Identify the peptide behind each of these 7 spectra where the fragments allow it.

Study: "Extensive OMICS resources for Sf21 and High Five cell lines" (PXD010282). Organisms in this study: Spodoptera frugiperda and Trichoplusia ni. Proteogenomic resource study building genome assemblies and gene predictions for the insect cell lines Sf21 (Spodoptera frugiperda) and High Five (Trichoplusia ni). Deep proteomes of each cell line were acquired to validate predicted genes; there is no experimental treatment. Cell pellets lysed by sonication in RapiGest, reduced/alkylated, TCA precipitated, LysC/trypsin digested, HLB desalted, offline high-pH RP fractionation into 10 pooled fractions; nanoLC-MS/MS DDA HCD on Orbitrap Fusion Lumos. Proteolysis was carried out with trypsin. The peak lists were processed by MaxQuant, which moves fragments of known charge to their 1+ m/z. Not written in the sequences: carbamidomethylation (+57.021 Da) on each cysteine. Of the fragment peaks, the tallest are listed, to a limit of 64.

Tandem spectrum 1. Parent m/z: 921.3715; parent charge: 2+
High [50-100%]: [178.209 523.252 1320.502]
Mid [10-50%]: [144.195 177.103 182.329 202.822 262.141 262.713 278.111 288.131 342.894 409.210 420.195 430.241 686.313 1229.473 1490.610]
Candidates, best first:
- GFM[Oxidation]GLEECTDYNFDK - 90%
Modifications: oxidation on M3
Monoisotopic mass: 1840.7284 Da
Mass error: +0.0 ppm
Bond coverage: 6 of 14
Explained peaks:
177.103	a2
262.141	y2
409.210	y3
523.252	y4
686.313	y5
1320.502	y10
1490.610	y12

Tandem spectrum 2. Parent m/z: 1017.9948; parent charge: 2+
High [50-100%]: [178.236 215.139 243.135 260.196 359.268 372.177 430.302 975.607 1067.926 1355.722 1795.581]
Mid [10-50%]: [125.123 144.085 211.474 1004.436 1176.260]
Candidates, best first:
- IEEMNTM[Oxidation]VQQQQEAVIK - 80%
- IEEM[Oxidation]NTMVQQQQEAVIK - 10%
The peaks do not settle the modification site.
Explained peaks, taking the likeliest candidate:
215.139	a2
243.135	b2
260.196	y2
359.268	y3
372.177	b3
430.302	y4

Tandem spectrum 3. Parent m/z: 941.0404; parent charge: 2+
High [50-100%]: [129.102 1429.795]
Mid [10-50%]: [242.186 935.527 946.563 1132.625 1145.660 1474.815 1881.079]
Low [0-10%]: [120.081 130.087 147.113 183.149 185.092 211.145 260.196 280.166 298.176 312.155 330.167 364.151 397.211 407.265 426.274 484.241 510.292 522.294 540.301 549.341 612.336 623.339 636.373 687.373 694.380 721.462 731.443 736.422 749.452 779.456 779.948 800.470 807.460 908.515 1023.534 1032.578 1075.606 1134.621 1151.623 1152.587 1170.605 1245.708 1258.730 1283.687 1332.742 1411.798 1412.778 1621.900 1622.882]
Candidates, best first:
- [Gln->pyro-Glu]-QVIKPSIGEPILTDFIK - 99%
Modifications: cyclisation to pyroglutamate on the N-terminus
Monoisotopic mass: 1880.0659 Da
Mass error: +0.2 ppm
Bond coverage: 14 of 16
Explained peaks:
120.081	Imm-F
129.102	y1-H2O
130.087	y1-NH3
147.113	y1
183.149	PI-CO internal
185.092	PS internal
211.145	PI internal
242.186	y2-H2O
260.196	y2
280.166	PSI-H2O internal
298.176	PSI internal
312.155	LTD-H2O internal
330.167	LTD internal
364.151	TDF internal
397.211	IGEP internal
407.265	y3
426.274	IKPS internal
484.241	PSIGE internal
522.294	y4
540.301	PILTD internal
549.341	b5
623.339	y5
636.373	b6
687.373	PILTDF internal
721.462	a7
731.443	b7-H2O
736.422	y6
749.452	b7
779.456	y14²⁺
935.527	b9
946.563	y8
1032.578	b10
1075.606	y9
1132.625	y10
1145.660	b11
1245.708	y11
1258.730	b12
1332.742	y12
1411.798	y13-H2O
1412.778	y13-NH3
1429.795	y13
1474.815	b14
1621.900	b15
1881.079	p

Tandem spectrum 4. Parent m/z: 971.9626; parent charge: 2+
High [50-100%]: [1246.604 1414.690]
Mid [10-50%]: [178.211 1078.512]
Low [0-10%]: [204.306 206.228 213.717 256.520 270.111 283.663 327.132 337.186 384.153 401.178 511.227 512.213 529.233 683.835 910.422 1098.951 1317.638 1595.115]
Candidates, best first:
- QSAGGQPAPAPAGAYMAQNR - 90%
Modifications: none
Monoisotopic mass: 1941.9115 Da
Mass error: -0.5 ppm
Bond coverage: 6 of 19
Explained peaks:
270.111	b3-NH3
327.132	b4-NH3
337.186	PAPA internal
384.153	b5-NH3
401.178	b5
511.227	b6-H2O
512.213	b6-NH3
529.233	b6
910.422	y8
1078.512	y10
1246.604	y12
1317.638	y13
1414.690	y14

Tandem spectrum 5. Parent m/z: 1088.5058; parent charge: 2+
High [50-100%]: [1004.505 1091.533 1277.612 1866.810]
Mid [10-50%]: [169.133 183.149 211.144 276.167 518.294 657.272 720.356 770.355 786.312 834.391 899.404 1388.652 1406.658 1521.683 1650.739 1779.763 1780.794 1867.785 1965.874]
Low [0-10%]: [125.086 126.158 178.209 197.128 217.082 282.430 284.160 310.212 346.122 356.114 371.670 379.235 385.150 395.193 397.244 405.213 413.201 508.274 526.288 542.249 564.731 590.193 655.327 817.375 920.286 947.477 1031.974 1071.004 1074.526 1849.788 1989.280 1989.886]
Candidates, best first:
- LPVSEEDEWSGINSDLETR - 99%
Modifications: none
Monoisotopic mass: 2174.9968 Da
Mass error: +0.1 ppm
Bond coverage: 16 of 18
Explained peaks:
169.133	PV-CO internal
183.149	a2
197.128	PV internal
211.144	b2
217.082	SE internal
276.167	y2
284.160	PVS internal
310.212	b3
346.122	SEE internal
379.235	b4-H2O
397.244	b4
405.213	y3
413.201	PVSE internal
508.274	b5-H2O
518.294	y4
526.288	b5
542.249	PVSEE internal
655.327	b6
657.272	PVSEED internal
720.356	y6
770.355	b7
817.375	y7-NH3
834.391	y7
899.404	b8
947.477	y8
1004.505	y9
1031.974	y18²⁺
1074.526	y10-NH3
1091.533	y10
1277.612	y11
1388.652	y12-H2O
1406.658	y12
1521.683	y13
1650.739	y14
1779.763	y15
1849.788	y16-NH3
1866.810	y16
1965.874	y17

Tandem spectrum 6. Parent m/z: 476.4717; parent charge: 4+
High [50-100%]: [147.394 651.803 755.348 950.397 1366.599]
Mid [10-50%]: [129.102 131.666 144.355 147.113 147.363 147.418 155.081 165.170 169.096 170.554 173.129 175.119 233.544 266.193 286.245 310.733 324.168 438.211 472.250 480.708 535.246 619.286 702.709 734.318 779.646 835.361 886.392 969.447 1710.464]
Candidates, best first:
- VNSVHPGYVDTDM[Oxidation]TSHK - 90%
Modifications: oxidation on M13
Monoisotopic mass: 1901.8578 Da
Mass error: -0.0 ppm
Bond coverage: 7 of 16
Explained peaks:
129.102	y1-H2O
147.113	y1
324.168	SVH internal
438.211	NSVH internal
472.250	y4
619.286	y5
734.318	y6
835.361	y7
886.392	y8-CH4SO
950.397	y8
1366.599	y12

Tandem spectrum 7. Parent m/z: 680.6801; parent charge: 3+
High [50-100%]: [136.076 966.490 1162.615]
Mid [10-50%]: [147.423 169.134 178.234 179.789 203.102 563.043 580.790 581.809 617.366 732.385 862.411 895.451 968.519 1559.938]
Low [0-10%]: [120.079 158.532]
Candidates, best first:
- TTDIGGVAYPVAYDTVELR - 90%
Modifications: none
Monoisotopic mass: 2039.0211 Da
Mass error: -1.3 ppm
Bond coverage: 6 of 18
Explained peaks:
136.076	Imm-Y
203.102	b2
581.809	y10²⁺
617.366	y5
732.385	y6
895.451	y7
966.490	y8
1162.615	y10